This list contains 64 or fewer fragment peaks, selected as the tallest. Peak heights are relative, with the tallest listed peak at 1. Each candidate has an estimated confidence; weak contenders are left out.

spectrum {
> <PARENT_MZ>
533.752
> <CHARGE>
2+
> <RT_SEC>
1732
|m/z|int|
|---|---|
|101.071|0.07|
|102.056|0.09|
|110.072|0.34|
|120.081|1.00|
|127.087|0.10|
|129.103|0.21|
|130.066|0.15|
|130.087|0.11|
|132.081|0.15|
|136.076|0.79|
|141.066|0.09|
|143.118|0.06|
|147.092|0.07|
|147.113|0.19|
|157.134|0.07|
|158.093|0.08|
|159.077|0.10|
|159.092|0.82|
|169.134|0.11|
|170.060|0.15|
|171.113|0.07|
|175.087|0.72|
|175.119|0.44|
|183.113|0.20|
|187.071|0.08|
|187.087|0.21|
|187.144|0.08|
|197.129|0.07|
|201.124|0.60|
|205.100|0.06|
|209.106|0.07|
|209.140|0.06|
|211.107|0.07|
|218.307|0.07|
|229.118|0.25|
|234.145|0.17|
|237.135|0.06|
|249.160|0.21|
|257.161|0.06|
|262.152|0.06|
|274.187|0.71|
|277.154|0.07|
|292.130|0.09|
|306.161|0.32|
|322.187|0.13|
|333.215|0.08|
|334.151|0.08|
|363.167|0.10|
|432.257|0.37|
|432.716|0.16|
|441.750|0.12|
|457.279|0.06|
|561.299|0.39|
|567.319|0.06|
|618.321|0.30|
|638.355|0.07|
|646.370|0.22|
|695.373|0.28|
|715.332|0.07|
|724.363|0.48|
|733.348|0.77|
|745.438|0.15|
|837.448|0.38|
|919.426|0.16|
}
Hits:
1. FWDTQDVR: 0.99
Modifications: none | Formula: C48H67N13O15 | Cleavages seen: 5 of 7 | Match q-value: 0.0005 | Neutral mass: 1065.489 Da | Residues the ladder does not order: T4-D6
Peak identities: Imm-Q = 101.071; Imm-F = 120.081; y1-NH3 = 158.093; Imm-W = 159.092; y1 = 175.119; y2-NH3 = 257.161; y2 = 274.187; a2 = 306.161; y5 = 618.321; y6-H2O = 715.332; y6 = 733.348; y7 = 919.426

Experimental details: Protein digestion was performed with trypsin. Recorded on Q Exactive.